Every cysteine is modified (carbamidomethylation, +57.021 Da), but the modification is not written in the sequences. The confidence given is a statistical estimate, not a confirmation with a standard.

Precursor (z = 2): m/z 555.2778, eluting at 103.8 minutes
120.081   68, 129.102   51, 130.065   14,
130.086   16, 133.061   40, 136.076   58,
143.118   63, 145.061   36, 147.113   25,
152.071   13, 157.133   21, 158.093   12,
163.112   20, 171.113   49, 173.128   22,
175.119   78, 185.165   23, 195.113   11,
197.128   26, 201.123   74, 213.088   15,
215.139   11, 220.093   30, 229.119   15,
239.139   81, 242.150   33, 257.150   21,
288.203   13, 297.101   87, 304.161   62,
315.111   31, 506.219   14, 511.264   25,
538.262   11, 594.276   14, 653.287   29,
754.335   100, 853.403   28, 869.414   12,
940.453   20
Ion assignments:
175.119,y1
304.161,y2
506.219,y4
653.287,y5
754.335,y6
853.403,y7
257.150,b2
158.093,y1-NH3
239.139,b2-H2O
120.081,immonium F
Call: (+42.01)-TLVTFSDER
P(correct): 90%
Lower-ranked matches: n/a
Chemical formula: C48H76N12O18
Error: +0.9 ppm
Share of listed intensity explained: 36%
Backbone bonds with an ion: 6 of 8
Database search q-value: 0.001
Protein's organism: Homo sapiens
Neutral mass: 1108.541 Da

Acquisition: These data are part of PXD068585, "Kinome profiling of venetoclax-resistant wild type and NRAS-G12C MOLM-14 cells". Sample from Homo sapiens. Sample conditions: strain: MOLM-14; material: cells; genotype: NRAS G12C; extract: multiplexed kinase inhibitor bead enrichment. The proteins underwent trypsin digestion. The fragmentation method was HCD, and the measurements were made on Q Exactive HF.